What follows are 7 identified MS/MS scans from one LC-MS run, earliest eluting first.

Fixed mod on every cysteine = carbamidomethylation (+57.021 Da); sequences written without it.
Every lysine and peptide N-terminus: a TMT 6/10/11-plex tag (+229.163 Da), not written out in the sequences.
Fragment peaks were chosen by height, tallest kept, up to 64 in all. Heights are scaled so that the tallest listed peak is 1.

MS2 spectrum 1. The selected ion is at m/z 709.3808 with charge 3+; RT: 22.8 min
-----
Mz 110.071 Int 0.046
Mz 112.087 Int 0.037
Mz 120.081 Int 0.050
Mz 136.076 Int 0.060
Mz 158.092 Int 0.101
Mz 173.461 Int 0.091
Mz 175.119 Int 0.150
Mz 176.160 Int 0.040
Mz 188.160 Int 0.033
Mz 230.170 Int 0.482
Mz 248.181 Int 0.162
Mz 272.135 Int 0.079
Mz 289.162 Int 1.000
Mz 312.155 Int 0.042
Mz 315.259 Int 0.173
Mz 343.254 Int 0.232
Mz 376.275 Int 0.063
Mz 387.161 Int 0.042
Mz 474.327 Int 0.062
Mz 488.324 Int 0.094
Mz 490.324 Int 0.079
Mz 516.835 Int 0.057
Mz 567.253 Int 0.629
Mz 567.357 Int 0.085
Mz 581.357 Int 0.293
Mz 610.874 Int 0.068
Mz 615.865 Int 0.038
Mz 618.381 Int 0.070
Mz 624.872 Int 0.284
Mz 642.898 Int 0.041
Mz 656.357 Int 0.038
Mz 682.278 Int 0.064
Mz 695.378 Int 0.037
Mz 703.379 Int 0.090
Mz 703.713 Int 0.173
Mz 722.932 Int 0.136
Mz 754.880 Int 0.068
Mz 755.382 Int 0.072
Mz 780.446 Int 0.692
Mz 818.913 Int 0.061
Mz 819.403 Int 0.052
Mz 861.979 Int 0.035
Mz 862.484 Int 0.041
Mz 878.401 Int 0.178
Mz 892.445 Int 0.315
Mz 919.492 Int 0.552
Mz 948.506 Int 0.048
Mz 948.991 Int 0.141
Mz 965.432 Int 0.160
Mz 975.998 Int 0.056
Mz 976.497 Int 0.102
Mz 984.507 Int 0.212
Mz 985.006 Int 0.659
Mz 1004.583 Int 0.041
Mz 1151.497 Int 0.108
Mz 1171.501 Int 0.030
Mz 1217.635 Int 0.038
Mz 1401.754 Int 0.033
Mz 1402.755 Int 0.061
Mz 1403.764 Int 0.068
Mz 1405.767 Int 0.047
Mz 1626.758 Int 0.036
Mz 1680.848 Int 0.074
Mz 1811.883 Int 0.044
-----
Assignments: 289.162: y3+ | 780.446: b10++ | 567.253: y5+ | 919.492: b12++ | 230.170: intact tag | 892.445: y14++ | 581.357: b6++ | 624.872: b7++ | 343.254: b1+ | 878.401: y8+ | 703.713: parent-NH3+++ | 315.259: a1+ | 965.432: y9+ | 175.119: y1+ | 722.932: b9++ | 1151.497: y11+ | 158.092: y1-NH3+ | 488.324: b4++ | 703.379: parent-H2O+++ | 272.135: y3-NH3+ | 490.324: b2+ | 755.382: y12++ isotope | 618.381: b3+ | 754.880: y12++ | 682.278: y6+ | 818.913: y13++ | 136.076: immonium Y | 516.835: b5++ | 120.081: immonium F | 312.155: internal PVD | 387.161: y4-NH3+ | 862.484: b11++ isotope | 615.865: b7-H2O++ | 112.087: immonium R-NH3 | 861.979: b11++
Call: IFQKGESPVDYDGGR
Match confidence: confident, 99%
Not ruled out: none in contention

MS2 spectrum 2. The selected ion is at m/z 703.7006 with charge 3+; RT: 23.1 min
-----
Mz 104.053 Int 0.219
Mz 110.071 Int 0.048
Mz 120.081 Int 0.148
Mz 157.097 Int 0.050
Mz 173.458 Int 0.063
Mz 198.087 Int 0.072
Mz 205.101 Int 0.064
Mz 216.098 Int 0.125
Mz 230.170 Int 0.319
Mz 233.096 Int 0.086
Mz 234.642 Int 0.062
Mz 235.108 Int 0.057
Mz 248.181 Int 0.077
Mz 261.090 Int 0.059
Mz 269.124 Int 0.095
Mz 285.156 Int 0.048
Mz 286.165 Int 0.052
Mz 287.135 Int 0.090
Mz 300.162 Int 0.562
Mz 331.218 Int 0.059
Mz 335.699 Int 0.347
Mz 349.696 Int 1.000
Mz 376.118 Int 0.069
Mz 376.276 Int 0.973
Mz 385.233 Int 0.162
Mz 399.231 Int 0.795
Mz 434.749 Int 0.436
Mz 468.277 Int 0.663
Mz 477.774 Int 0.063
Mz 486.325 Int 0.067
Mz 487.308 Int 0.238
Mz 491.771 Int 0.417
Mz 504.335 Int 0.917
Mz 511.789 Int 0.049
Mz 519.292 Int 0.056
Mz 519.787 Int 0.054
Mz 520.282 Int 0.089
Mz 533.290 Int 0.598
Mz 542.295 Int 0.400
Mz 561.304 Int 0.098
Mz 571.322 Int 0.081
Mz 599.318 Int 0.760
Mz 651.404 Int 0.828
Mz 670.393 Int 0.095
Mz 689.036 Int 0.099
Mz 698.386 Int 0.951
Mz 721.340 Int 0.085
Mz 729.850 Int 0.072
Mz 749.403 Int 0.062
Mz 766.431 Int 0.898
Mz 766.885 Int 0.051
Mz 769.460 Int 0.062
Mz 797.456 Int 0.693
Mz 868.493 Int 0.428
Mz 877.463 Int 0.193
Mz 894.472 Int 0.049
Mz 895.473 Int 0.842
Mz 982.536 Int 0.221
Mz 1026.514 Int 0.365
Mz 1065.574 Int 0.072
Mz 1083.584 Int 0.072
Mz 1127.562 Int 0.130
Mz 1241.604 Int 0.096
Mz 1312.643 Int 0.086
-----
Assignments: 349.696: b4++ | 376.276: y1+ | 698.386: b4+ | 504.335: y2+ | 766.431: y4+ | 895.473: y5+ | 651.404: y3+ | 399.231: b5++ | 599.318: b3+ | 797.456: b5+ | 468.277: b2+ | 533.290: b8-H2O++ | 300.162: b3++ | 434.749: b6++ | 868.493: b6+ | 491.771: b7++ | 542.295: b8++ | 1026.514: y6+ | 230.170: intact tag | 487.308: y2-NH3+ | 982.536: b7+ | 104.053: immonium M | 877.463: y5-H2O+ | 120.081: immonium F | 1127.562: y7+ | 216.098: internal NT | 1241.604: y8+ | 670.393: a4+ | 269.124: internal ANT-H2O | 287.135: internal ANT | 1312.643: y9+ | 233.096: internal TM | 721.340: b11-NH3++ | 571.322: a3+ | 1065.574: b8-H2O+ | 729.850: b11++ | 1083.584: b8+ | 198.087: internal NT-H2O | 376.118: internal MED | 486.325: y2-H2O+ | 205.101: internal TM-CO | 234.642: b2++ | 769.460: a5+ | 749.403: y4-NH3+ | 261.090: internal ME | 331.218: b1+ | 285.156: internal VAN | 110.071: immonium H
Call: THMVVANTMEDFQK
Match confidence: confident, 99%
Not ruled out: none in contention

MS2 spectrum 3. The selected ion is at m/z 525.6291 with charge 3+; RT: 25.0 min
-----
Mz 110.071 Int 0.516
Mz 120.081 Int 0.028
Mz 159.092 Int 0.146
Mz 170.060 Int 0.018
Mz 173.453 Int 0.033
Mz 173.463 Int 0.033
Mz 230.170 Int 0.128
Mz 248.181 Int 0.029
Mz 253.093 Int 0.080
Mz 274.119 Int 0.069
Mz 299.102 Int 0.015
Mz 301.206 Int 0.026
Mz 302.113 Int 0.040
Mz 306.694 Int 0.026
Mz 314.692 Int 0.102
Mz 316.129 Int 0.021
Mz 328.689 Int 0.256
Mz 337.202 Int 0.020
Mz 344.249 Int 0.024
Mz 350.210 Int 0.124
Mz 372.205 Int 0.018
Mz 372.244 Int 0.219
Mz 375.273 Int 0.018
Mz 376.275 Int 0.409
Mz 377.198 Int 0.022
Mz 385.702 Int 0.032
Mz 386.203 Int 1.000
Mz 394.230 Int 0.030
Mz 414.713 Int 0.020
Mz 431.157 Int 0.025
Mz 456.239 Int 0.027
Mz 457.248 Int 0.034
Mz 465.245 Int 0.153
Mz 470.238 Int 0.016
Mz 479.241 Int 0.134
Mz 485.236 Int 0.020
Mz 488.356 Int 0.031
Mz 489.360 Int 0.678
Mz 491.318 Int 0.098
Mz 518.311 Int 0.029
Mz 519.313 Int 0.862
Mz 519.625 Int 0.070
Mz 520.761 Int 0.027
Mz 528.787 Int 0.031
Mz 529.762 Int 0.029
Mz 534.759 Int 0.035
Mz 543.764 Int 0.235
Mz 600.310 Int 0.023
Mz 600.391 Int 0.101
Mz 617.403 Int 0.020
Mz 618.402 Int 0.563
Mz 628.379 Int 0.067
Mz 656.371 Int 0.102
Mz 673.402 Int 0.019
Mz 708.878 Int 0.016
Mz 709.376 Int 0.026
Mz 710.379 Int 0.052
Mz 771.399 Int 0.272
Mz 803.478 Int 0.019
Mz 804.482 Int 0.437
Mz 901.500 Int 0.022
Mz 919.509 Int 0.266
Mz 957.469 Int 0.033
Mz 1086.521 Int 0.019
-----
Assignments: 386.203: b5++ | 519.313: b3+ | 489.360: y2+ | 618.402: y3+ | 110.071: immonium H | 804.482: y4+ | 376.275: y1+ | 771.399: b5+ | 919.509: y5+ | 328.689: b4++ | 543.764: b7++ | 372.244: b2+ | 159.092: immonium W | 479.241: b6++ | 230.170: intact tag | 656.371: b4+ | 600.391: y3-H2O+ | 491.318: a3+ | 253.093: internal HD | 519.625: parent-H2O+++ | 274.119: internal DW-CO | 628.379: a4+ | 302.113: internal DW | 534.759: b7-H2O++ | 957.469: b6+ | 528.787: y6++ | 394.230: y4-NH3++ | 120.081: immonium F | 301.206: b1+ | 431.157: internal DWE | 344.249: a2+ | 600.310: b8++ | 901.500: y5-H2O+ | 377.198: b5-H2O++ | 316.129: internal WE | 1086.521: b7+ | 470.238: b6-H2O++
Call: AAFHDWELK
Match confidence: confident, 99%
Not ruled out: none in contention

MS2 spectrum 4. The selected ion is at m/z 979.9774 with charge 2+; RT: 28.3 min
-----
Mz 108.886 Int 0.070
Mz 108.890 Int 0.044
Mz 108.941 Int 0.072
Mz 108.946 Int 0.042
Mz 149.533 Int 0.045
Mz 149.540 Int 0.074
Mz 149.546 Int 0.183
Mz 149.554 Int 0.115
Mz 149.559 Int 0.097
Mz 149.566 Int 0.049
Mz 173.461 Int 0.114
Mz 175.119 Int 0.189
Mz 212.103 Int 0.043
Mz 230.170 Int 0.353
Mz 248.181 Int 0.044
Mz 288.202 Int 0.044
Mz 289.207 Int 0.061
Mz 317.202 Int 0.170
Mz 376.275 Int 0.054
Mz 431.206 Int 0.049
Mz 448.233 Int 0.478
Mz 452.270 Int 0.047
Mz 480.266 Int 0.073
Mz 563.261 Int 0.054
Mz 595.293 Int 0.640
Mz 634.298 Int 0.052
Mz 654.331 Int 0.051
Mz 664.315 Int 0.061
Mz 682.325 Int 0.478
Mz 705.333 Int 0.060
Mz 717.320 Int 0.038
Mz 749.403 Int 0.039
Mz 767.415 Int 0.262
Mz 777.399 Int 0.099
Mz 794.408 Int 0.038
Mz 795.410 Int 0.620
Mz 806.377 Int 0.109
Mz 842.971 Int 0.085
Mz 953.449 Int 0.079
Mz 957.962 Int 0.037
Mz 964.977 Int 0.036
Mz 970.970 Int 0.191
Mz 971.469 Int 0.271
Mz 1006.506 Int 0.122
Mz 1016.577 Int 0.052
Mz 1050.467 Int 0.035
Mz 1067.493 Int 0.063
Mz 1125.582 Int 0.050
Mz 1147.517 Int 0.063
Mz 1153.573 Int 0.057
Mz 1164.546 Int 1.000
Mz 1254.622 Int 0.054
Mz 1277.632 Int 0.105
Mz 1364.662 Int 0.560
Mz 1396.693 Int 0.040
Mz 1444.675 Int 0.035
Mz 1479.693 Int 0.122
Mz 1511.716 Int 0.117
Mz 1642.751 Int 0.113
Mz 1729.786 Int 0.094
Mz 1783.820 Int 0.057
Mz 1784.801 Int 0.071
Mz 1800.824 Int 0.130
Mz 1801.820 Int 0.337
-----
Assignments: 1164.546: y10+ | 595.293: b3+ | 795.410: b5+ | 1364.662: y12+ | 448.233: y3+ | 682.325: b4+ | 230.170: intact tag | 971.469: parent-NH3++ | 767.415: a5+ | 970.970: parent-H2O++ | 175.119: y1+ | 317.202: b1+ | 1006.506: b7+ | 1479.693: y13+ | 1511.716: b12+ | 1642.751: y14+ | 806.377: y7+ | 1277.632: y11+ | 777.399: b5-H2O+ | 953.449: y8+ | 480.266: b2+ | 1147.517: y10-NH3+ | 1067.493: y9+ | 289.207: a1+ | 664.315: b4-H2O+ | 705.333: y6+ | 1153.573: b8+ | 563.261: y4+ | 1254.622: b9+ | 634.298: y5+ | 654.331: a4+ | 1125.582: a8+ | 431.206: y3-NH3+ | 452.270: a2+ | 288.202: y2+ | 212.103: internal PN | 1396.693: b11+ | 1050.467: y9-NH3+
Call: SYDSLPNFTAADCLR
Match confidence: confident, 99%
Not ruled out: none in contention

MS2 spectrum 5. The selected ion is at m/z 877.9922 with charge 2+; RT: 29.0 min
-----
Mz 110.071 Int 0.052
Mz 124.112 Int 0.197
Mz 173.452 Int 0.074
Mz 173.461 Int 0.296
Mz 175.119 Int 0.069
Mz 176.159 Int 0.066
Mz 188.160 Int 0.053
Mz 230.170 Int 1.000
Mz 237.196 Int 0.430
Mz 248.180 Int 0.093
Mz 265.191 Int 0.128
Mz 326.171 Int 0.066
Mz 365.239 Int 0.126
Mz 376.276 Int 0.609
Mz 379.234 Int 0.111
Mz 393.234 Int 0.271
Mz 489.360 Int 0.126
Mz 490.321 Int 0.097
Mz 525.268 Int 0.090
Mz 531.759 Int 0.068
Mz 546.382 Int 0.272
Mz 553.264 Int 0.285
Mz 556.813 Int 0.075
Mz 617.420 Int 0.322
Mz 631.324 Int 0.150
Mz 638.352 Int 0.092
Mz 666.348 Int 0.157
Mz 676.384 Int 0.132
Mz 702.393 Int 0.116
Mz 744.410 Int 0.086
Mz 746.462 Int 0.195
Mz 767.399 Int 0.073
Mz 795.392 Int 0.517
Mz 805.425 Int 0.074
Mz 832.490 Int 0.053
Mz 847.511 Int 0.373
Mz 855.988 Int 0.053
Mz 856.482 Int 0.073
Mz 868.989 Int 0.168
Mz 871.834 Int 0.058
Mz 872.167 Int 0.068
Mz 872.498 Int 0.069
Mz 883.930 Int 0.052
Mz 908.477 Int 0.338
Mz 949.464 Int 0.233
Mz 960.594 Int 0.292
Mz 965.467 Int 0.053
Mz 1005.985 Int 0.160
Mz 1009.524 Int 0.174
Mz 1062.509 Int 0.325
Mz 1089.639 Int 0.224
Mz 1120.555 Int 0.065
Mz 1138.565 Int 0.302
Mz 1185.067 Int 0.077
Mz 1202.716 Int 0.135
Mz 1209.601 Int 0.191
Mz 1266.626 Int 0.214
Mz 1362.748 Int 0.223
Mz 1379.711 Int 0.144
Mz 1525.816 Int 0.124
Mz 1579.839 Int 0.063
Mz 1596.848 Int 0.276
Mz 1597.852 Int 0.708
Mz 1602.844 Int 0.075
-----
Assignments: 230.170: intact tag | 376.276: y1+ | 795.392: b4+ | 847.511: y6+ | 908.477: b5+ | 617.420: y4+ | 1138.565: b7+ | 960.594: y7+ | 553.264: b2+ | 546.382: y3+ | 393.234: b1+ | 1089.639: y8+ | 1362.748: y10+ | 1266.626: b9+ | 746.462: y5+ | 1209.601: b8+ | 1009.524: b6+ | 868.989: parent-H2O++ | 666.348: b3+ | 1379.711: b10+ | 1202.716: y9+ | 365.239: a1+ | 489.360: y2+ | 638.352: a3+ | 525.268: a2+ | 767.399: a4+ | 1120.555: b7-H2O+
Call: YCLELTEAGLK
Match confidence: confident, 99%
Not ruled out: none in contention

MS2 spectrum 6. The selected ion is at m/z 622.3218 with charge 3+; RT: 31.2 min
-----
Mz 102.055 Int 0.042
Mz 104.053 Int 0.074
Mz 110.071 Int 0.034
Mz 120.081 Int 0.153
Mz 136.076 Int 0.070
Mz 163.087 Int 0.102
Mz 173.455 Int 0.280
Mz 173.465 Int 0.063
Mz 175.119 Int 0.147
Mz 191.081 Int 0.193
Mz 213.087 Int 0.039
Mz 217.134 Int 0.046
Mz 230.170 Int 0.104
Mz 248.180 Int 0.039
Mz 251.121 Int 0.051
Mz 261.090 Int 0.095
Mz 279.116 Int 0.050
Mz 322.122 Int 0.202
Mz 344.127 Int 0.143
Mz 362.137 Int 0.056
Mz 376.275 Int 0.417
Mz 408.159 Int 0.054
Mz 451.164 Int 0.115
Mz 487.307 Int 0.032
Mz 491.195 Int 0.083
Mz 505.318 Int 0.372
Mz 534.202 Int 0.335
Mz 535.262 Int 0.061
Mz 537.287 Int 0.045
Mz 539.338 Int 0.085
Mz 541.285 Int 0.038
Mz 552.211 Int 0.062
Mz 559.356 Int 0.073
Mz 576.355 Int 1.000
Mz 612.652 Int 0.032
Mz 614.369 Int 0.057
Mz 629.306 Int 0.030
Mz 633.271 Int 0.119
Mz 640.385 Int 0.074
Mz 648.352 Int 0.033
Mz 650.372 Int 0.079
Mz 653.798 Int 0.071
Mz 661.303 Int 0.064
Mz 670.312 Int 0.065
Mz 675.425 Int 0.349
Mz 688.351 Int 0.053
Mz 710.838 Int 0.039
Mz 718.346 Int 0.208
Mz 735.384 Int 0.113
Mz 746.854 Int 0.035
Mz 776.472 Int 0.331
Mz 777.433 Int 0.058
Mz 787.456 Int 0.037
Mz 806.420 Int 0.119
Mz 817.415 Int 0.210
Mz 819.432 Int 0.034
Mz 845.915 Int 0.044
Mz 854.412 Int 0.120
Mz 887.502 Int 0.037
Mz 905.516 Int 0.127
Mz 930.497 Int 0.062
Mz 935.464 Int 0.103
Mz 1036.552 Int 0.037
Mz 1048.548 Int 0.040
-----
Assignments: 817.415: b5+ | 718.346: b4+ | 175.119: y1+ | 806.420: y7+ | 735.384: y6+ | 230.170: intact tag | 935.464: y8+ | 930.497: b6+ | 535.262: y4+ | 102.055: immonium E | 1048.548: y9+ | 648.352: y5+
Call: EETEVLEASLCSLR
Match confidence: fairly confident, 90%
Not ruled out: none in contention

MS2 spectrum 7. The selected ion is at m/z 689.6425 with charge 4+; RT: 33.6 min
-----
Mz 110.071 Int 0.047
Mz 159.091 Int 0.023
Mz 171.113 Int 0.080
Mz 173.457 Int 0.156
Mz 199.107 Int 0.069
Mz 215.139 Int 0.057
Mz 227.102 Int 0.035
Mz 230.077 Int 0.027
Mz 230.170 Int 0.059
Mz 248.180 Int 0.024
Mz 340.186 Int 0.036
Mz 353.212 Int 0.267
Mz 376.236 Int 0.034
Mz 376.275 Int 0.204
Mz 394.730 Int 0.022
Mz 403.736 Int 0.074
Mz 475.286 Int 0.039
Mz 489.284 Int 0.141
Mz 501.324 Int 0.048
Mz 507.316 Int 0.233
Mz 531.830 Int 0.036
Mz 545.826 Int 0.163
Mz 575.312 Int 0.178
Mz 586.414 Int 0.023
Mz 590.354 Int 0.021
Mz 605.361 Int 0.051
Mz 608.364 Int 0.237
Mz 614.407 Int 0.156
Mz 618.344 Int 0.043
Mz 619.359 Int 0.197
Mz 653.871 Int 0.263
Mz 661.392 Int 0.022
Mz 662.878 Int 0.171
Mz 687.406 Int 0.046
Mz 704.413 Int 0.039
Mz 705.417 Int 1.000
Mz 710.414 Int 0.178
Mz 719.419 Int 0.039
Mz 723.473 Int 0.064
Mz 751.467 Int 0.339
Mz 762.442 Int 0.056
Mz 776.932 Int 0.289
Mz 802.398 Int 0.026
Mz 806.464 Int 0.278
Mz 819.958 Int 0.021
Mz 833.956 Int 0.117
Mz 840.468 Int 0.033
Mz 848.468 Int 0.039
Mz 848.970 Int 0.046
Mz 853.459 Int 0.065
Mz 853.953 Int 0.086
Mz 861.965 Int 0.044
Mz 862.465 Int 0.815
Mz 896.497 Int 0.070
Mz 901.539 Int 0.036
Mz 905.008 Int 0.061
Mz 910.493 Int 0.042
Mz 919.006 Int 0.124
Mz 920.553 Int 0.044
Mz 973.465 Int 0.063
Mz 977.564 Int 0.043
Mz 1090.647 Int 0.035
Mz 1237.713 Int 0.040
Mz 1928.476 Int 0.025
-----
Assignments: 705.417: y4+ | 862.465: b14++ | 751.467: b5+ | 776.932: b12++ | 806.464: y5+ | 353.212: y4++ | 653.871: b10-H2O++ | 608.364: y3+ | 507.316: y2+ | 376.275: y1+ | 619.359: b9++ | 710.414: b11-H2O++ | 662.878: b10++ | 545.826: b8++ | 614.407: b4+ | 489.284: b7++ | 919.006: b15++ | 833.956: b13++ | 853.953: b14-NH3++ | 171.113: internal GL | 403.736: y5++ | 199.107: internal TP | 853.459: b14-H2O++ | 723.473: a5+ | 230.170: intact tag | 215.139: internal IT | 501.324: b3+ | 110.071: immonium H | 687.406: y4-H2O+ | 977.564: b7+ | 910.493: b15-NH3++ | 1237.713: b9+ | 719.419: b11++ | 340.186: internal PEL | 901.539: y6-H2O+ | 1090.647: b8+ | 227.102: internal PE | 376.236: b5++ | 230.077: internal DN | 586.414: a4+ | 394.730: y5-H2O++ | 590.354: y3-H2O+
Call: GITLHPELFSIDNGLLTPTMK
Match confidence: confident, 99%
Not ruled out: none in contention

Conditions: Taxonomy: Homo sapiens. Sample details: material: sperm from semen; clinical group: normal. Proteins were proteolysed with trypsin. Measured on Orbitrap Fusion (HCD).